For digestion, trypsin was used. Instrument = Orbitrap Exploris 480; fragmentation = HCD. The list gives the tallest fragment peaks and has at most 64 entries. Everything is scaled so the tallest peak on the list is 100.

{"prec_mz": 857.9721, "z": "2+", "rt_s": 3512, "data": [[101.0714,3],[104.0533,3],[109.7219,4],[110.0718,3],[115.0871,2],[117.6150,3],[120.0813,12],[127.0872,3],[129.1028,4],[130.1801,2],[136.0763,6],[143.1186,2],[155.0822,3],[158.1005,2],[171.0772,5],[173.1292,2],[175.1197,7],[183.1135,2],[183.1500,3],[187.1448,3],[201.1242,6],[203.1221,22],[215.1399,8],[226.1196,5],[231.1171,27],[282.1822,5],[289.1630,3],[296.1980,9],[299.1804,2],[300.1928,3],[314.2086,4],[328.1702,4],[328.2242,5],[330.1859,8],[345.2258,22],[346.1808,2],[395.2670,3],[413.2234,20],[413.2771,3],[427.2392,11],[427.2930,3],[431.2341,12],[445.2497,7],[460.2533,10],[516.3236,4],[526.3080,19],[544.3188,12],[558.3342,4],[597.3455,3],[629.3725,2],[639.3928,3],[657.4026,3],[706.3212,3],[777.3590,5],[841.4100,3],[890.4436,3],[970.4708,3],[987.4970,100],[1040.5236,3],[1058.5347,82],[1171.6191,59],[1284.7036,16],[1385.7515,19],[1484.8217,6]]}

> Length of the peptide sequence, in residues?
Its length is 16 residues.

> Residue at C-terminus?
Arginine (R).

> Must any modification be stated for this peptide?
No, none to report.

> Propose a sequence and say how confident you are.
MVVTLIAPIAMDDGLR (confidence 99%)

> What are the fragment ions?
imm M at 104.0533, internal-VT-CO at 173.1292, y1 at 175.1197, internal-VT-H2O at 183.1135, internal-TL-CO at 187.1448, internal-VT at 201.1242, a2 at 203.1221, internal-TL at 215.1399, b2 at 231.1171, internal-IAP at 282.1822, internal-VTL-H2O at 296.1980, internal-VVT at 300.1928, internal-VTL at 314.2086, internal-TLI at 328.2242, b3 at 330.1859, y3 at 345.2258, internal-LIAP at 395.2670, b4-H2O at 413.2234, internal-VVTL at 413.2771, internal-VTLI at 427.2930, b4 at 431.2341, y4 at 460.2533, a5 at 516.3236, b5-H2O at 526.3080, b5 at 544.3188, b6-H2O at 639.3928, b6 at 657.4026, y6 at 706.3212, y7 at 777.3590, y8 at 890.4436, y9-NH3 at 970.4708, y9 at 987.4970, y10-H2O at 1040.5236, y10 at 1058.5347, y11 at 1171.6191, y12 at 1284.7036, y13 at 1385.7515, y14 at 1484.8217

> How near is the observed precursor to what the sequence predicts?
m/z (calc) = 857.9652; error = +8.1 ppm.